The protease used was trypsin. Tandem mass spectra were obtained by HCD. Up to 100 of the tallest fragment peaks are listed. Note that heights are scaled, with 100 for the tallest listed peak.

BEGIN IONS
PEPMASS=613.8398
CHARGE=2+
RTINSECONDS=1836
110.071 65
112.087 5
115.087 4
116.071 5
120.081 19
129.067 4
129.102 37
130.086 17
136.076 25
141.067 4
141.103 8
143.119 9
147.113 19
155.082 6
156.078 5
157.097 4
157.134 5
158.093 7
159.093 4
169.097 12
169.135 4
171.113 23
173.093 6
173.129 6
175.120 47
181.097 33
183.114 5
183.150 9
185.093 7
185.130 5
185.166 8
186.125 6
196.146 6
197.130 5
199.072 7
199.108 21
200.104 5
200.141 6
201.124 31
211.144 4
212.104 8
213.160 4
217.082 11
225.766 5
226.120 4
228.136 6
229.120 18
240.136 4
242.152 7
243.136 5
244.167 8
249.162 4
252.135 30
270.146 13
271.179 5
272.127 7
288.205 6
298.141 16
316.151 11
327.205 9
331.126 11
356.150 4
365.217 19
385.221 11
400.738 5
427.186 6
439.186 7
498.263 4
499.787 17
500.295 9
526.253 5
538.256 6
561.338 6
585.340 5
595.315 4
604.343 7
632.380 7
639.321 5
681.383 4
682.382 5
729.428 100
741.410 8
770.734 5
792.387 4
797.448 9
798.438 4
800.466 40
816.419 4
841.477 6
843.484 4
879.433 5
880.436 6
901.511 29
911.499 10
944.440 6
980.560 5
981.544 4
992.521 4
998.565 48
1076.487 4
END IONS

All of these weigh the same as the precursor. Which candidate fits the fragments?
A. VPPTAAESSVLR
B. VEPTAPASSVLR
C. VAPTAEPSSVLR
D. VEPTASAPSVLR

The answer is B.

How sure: 99%
Peak identities: {"112.087": "Imm-R-NH3", "158.093": "y1-NH3", "175.120": "y1", "201.124": "a2", "229.120": "b2", "240.136": "int APA", "252.135": "int PTA-H2O", "270.146": "int PTA", "271.179": "y2-NH3", "288.205": "y2", "365.217": "y7^2+", "400.738": "y8^2+", "498.263": "b5", "499.787": "y10^2+", "561.338": "y5", "595.315": "b6", "632.380": "y6", "729.428": "y7", "800.466": "y8", "901.511": "y9", "980.560": "y10-H2O", "981.544": "y10-NH3", "998.565": "y10"}